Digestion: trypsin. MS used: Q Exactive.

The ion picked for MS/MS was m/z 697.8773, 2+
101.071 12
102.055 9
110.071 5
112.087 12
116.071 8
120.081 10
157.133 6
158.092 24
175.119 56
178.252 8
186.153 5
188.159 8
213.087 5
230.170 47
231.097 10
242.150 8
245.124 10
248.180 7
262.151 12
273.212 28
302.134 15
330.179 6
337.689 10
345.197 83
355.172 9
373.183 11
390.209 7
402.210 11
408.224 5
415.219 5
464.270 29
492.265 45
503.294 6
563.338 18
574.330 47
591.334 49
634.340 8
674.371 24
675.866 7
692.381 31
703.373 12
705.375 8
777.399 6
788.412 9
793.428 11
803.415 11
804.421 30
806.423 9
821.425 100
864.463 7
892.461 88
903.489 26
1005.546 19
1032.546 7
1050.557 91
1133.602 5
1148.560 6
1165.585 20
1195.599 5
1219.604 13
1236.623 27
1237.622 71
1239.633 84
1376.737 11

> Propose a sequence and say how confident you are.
{"[TMT6plex]-DFVTEALQSR": 0.99}

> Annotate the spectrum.
175.119 is y1; 262.151 is y2; 390.209 is y3; 503.294 is y4; 574.330 is y5; 703.373 is y6; 804.421 is y7; 903.489 is y8; 1050.557 is y9; 345.197 is b1; 492.265 is b2; 591.334 is b3; 692.381 is b4; 821.425 is b5; 892.461 is b6; 1005.546 is b7; 1133.602 is b8; 158.092 is y1-NH3; 245.124 is y2-NH3; 373.183 is y3-NH3; 1032.546 is y9-H2O; 674.371 is b4-H2O; 803.415 is b5-H2O; 464.270 is a2; 563.338 is a3; 793.428 is a5; 864.463 is a6; 213.087 is internal TE-H2O; 231.097 is internal TE; 242.150 is internal LQ; 302.134 is internal TEA; 415.219 is internal TEAL; 101.071 is Imm-Q; 102.055 is Imm-E; 112.087 is Imm-R-NH3; 120.081 is Imm-F; 230.170 is intact tag